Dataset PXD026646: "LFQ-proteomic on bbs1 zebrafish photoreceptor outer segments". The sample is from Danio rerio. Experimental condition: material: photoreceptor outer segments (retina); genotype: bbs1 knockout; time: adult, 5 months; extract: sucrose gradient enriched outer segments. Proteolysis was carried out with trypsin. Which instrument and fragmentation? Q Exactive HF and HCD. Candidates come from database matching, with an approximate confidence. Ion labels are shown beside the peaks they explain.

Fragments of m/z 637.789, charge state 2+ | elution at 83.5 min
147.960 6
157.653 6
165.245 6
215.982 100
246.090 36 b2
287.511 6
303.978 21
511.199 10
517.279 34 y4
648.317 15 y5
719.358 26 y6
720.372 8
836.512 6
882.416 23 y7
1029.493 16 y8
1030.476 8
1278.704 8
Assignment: MNFYAMPSWK (almost certain)
Molecular formula: C60H83N13O14S2
Calculated mass: 1273.5624 Da
Explained intensity: 45%
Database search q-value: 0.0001
Protein: Villin-1 (vil1, F1QVU3)
Position in protein: 814-823
Species: Danio rerio
Neutral mass: 1273.563 Da
Residues whose order the peaks leave open: M1-N2, P7-K10